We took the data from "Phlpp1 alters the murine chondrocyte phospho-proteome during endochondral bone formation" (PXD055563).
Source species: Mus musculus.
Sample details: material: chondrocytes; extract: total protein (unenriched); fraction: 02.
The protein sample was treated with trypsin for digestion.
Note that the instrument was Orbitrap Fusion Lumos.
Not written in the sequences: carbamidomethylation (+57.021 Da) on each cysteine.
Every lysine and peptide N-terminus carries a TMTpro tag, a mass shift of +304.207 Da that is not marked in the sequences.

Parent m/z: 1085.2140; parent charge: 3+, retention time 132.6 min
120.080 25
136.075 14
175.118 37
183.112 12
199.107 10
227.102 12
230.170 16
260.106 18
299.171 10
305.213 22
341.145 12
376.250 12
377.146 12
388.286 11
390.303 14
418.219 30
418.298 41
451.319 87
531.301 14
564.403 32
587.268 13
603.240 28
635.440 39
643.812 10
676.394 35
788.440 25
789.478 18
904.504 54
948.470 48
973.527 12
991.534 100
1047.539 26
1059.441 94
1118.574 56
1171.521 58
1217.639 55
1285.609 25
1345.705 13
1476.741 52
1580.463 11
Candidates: {"ISGNLDSPEGGFDAIMQVAVCGSLIGWR": "99%"}
Modified residues: only the fixed ones; Intensity explained: 64%; Bonds covered: 15 of 27; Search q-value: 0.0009; Protein match: Integrin beta-1 (Itgb1, P09055); Residues: 241-268; Organism: Mus musculus; Observed mass: 3252.620 Da
Peak identities:
* 175.118 = y1+ +R
* 418.219 = y3+ +GW
* 531.301 = y4+ +I
* 788.440 = y7+ +GSL
* 948.470 = y8+ +C
* 1047.539 = y9+ +V
* 1118.574 = y10+ +A
* 1345.705 = y12+ +QV
* 1476.741 = y13+ +M
* 418.298 = b1+ +I
* 676.394 = b4+ +SGN
* 789.478 = b5+ +L
* 904.504 = b6+ +D
* 991.534 = b7+ +S
* 1217.639 = b9+ +PE
* 973.527 = b7-H2O+
* 390.303 = a1+
* 199.107 = int PE-CO
* 227.102 = int PE
* 260.106 = int MQ
* 299.171 = int QVA
* 341.145 = int PEGG
* 377.146 = int GGFD
* 603.240 = int PEGGFD
* 120.080 = immonium F
* 305.213 = tag ion